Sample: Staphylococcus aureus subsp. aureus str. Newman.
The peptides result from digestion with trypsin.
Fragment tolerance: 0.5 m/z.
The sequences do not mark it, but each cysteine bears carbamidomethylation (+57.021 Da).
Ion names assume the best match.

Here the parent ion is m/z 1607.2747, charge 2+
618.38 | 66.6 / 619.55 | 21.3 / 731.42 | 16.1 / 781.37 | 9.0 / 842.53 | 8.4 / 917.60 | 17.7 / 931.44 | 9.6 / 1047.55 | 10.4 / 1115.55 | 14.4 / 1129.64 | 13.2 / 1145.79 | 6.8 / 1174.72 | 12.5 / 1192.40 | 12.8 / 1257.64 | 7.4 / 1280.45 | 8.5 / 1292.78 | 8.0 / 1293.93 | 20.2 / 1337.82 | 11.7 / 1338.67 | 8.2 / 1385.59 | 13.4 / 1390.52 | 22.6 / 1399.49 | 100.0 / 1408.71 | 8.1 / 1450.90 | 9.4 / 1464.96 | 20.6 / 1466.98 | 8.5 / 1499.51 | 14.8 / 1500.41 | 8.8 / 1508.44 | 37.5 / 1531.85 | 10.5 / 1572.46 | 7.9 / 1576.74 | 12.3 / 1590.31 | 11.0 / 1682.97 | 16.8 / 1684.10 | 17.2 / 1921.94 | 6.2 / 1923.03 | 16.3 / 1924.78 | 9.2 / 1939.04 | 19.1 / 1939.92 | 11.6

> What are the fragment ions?
618.38,y6
731.42,y7 +I
917.60,y9 +SV
1174.72,y11 +KE
1337.82,y12 +Y
1466.98,y13 +E
1682.97,y15 +SE
1939.04,y17 +QQ
1293.93,y22^2
1399.49,y24^2 +PN
1464.96,y25^2 +M
1508.44,y26^2 +S
1531.85,b13
1921.94,y17-NH3
1499.51,y26-H2O^2
1129.64,b10-NH3
1257.64,b11-H2O
1385.59,b12-H2O
619.55,y6 iso1
1338.67,y12 iso1
1684.10,y15 iso1
1939.92,y17 iso1

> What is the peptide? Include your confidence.
VVSMPNWNAFEQQSEEYKESVIPSSVTK
Conf.: almost certain, 99%

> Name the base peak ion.
m/z 1399.49 is due to y24^2, that is, the last 24 residues (PNWNAFEQQSEEYKESVIPSSVTK), charge 2+.

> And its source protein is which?
Transketolase (tkt, P66962), residues 580 to 607.

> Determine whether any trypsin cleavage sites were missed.
1; cleavage was missed after K18.